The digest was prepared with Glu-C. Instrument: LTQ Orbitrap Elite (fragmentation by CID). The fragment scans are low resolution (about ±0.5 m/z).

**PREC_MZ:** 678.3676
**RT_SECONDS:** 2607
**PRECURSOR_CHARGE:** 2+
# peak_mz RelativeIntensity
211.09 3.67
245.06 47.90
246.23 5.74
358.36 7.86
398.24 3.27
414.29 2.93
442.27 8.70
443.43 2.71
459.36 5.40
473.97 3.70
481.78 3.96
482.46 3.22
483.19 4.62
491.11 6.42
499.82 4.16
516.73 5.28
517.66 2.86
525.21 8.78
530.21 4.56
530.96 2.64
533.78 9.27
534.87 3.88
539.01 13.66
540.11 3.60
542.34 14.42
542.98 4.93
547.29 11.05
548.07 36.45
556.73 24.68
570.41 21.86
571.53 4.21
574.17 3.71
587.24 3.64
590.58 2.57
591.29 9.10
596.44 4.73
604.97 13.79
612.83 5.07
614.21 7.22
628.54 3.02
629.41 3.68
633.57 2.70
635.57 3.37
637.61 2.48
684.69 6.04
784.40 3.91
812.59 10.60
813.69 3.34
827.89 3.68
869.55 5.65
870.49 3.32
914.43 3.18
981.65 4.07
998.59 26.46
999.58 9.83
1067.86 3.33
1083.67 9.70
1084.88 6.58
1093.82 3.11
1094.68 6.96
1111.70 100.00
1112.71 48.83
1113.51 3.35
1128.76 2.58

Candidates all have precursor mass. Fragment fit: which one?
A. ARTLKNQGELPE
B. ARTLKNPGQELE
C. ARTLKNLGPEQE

Chosen: A (ARTLKNQGELPE). Matched ions (b and y): 14 for A, 7 for B and 6 for C.

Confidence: 0.99
Identified fragments: 245.06 y2, 358.36 y3, 914.43 y8, 1128.76 y10, 442.27 b4, 570.41 b5, 812.59 b7, 869.55 b8, 998.59 b9, 1111.70 b10, 604.97 b11++, 211.09 b2-NH3, 981.65 b9-NH3, 1094.68 b10-NH3, 414.29 a4, 542.34 a5, 1083.67 a10, 443.43 b4 isotope, 571.53 b5 isotope, 813.69 b7 isotope, 870.49 b8 isotope, 999.58 b9 isotope, 1112.71 b10 isotope